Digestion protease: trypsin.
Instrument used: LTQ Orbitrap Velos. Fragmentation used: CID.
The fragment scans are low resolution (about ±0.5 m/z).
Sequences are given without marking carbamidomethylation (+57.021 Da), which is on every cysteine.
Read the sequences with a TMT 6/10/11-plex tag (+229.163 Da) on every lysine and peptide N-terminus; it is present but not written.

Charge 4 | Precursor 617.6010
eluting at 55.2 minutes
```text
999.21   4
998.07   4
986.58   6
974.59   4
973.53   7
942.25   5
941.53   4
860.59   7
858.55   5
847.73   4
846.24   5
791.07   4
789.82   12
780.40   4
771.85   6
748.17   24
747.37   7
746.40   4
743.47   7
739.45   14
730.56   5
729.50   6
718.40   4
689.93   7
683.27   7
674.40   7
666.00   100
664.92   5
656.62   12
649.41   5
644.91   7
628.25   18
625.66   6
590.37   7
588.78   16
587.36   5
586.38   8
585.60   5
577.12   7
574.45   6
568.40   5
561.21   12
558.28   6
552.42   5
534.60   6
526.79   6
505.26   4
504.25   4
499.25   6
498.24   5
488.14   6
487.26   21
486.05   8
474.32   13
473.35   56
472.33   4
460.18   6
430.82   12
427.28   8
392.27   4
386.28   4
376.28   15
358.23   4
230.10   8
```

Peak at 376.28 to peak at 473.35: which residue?
The distance between the peaks is 97.07, which fits the residue mass of proline (P), 97.05.

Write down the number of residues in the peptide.
Its length is 16 residues.

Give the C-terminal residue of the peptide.
Lysine (K)

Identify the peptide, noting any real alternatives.
GSSTANLIFEDCKIPK 0.99

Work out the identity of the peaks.
358.23 is y1-H2O+, 376.28 is y1+, 430.82 is b7++, 473.35 is y2+, 474.32 is y2+ iso1, 487.26 is b8++, 561.21 is b9++, 586.38 is y3+, 747.37 is b6+, 748.17 is y8++, 860.59 is b7+, 941.53 is b13++, 973.53 is b8+, 974.59 is b8+ iso1, 998.07 is b14++

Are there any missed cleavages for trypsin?
Missed cleavage count: 1; located after K13.

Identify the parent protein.
Short-chain specific acyl-CoA dehydrogenase, mitochondrial (PECAL_5P27550, A0A8J2SVL1), residues 224 to 239.

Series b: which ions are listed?
b6, b7, b8, b9, b13 and b14.

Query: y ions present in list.
y1, y2, y3 and y8.